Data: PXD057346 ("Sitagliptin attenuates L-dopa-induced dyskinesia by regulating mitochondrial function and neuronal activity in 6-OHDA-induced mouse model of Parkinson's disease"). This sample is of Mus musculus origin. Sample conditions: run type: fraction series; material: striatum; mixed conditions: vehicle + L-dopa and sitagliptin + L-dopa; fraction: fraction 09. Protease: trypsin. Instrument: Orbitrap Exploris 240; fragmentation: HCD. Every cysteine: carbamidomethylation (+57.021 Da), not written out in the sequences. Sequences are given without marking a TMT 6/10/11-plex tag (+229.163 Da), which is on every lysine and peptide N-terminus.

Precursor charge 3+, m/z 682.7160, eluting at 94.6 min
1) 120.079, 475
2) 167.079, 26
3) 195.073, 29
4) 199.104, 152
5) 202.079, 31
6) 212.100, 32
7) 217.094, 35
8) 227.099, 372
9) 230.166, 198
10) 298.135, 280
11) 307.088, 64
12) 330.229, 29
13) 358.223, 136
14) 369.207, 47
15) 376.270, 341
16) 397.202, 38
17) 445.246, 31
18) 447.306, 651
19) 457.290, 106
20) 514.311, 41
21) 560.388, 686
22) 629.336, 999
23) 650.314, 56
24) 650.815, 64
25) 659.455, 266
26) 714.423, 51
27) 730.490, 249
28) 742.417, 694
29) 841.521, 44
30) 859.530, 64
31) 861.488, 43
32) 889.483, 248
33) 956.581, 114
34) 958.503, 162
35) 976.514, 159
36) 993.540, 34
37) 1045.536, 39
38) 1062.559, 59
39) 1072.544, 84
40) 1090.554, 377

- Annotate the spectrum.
  immonium F (120.079), internal PE-28 (199.104), internal SN (202.079), internal NP (212.100), internal PE (227.099), whole tag (230.166), internal PEA (298.135), a1 (330.229), b1 (358.223), y1 (376.270), internal PEAV (397.202), y2 (447.306), b2 (457.290), b3 (514.311), y3 (560.388), b4 (629.336), y4 (659.455), a5 (714.423), y5 (730.490), b5 (742.417), y6-18 (841.521), y6 (859.530), a6 (861.488), b6 (889.483), y7 (956.581), b7-18 (958.503), b7 (976.514), a8 (1062.559), b8-18 (1072.544), b8 (1090.554)

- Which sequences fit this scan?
  QVGDIFSNPEAVLAK (0.99)